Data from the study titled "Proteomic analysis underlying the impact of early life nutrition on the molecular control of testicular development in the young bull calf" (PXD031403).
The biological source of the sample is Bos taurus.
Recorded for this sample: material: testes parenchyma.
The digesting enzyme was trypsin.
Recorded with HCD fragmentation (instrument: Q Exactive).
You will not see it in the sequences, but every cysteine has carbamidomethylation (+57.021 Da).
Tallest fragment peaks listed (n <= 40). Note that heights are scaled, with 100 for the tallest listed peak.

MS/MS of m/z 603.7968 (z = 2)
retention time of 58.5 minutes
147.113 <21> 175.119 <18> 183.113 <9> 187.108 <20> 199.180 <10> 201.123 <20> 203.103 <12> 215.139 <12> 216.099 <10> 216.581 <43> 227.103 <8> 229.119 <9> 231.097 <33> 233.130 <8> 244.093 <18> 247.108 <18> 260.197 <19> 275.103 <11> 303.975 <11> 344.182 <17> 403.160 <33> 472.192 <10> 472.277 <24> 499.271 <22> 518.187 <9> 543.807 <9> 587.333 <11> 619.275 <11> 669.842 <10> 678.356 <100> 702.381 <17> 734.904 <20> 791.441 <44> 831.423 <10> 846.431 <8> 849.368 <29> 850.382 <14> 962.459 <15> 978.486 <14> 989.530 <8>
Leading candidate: CSLNM[Oxidation]IPDLK
Certainty: very likely, 90%
Molecular formula: C50H87N13O17S2
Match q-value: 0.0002
Source protein: Myoferlin (MYOF, F1N3I4)
Protein's organism: Bos taurus
Residues the ladder does not order: C1-L3, N4-I6, P7-D8
Peak assignments: [(147.113, "y1"), (260.197, "y2"), (472.277, "y4"), (846.431, "y7")]